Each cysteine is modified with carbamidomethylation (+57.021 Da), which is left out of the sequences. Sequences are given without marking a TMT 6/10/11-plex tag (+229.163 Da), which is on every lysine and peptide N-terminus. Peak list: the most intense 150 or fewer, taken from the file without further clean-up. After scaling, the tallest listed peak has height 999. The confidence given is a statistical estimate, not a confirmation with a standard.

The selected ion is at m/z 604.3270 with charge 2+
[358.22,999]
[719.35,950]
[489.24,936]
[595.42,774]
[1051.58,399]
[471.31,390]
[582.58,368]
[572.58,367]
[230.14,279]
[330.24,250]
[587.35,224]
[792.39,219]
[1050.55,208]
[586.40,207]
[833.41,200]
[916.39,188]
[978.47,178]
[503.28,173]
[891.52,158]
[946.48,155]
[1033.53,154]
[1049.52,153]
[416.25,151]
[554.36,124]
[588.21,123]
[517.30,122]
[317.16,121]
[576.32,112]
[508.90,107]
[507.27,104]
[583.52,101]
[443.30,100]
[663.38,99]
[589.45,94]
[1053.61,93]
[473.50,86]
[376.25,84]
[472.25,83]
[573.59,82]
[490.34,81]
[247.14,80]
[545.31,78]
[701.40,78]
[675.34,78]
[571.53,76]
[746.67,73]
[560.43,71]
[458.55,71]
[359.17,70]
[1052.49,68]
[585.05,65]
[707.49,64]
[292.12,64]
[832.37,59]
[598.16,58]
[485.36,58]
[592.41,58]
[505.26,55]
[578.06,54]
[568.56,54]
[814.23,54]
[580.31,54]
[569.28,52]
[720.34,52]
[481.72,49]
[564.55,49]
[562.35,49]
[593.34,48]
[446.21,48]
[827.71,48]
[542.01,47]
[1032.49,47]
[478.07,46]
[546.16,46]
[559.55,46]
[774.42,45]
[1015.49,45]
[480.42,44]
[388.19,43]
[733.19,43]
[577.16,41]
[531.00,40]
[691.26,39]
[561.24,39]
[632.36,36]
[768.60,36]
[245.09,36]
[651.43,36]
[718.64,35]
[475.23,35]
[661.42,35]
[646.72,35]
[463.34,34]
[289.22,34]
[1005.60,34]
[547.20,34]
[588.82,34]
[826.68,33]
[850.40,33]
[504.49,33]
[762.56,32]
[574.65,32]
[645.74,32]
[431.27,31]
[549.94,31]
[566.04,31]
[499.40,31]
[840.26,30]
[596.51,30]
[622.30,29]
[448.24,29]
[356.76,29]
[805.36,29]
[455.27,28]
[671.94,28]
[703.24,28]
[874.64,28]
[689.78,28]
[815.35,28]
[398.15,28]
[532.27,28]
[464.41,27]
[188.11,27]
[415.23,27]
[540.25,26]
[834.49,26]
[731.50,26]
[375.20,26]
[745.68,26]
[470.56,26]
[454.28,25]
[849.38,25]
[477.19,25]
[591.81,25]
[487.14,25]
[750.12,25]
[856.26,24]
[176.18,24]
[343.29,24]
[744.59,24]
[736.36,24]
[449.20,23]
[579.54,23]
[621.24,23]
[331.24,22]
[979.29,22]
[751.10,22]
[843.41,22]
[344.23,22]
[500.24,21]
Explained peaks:
375.20 → y3
489.24 → y4
792.39 → y7
891.52 → y8
317.16 → b1
416.25 → b2
517.30 → b3
719.35 → b5
833.41 → b6
946.48 → b7
1033.53 → b8
358.22 → y3-NH3
1015.49 → b8-H2O
289.22 → a1
576.32 → a4
587.35 → y5-NH3 or b4-NH3
595.42 → precursor-H2O++
359.17 → y3-NH3 iso1
490.34 → y4 iso1
720.34 → b5 iso1
834.49 → b6 iso1
Matches:
* SVTSDNLSR, very high, 99%
Formula: C46[13C]4H87N14[15N]O19 | Calculated monoisotopic mass: 1206.6407 Da | Precursor mass error: -1.1 ppm | Cleavages seen: 7 of 8 | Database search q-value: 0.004 | Precursor neutral mass: 1206.639 Da | Termini: one end was not made by the enzyme

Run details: The sample was sourced from Rattus norvegicus. The digesting enzyme was trypsin. MS/MS on Orbitrap Fusion Lumos, fragmentation by CID. Fragment m/z values are accurate only to about 0.5.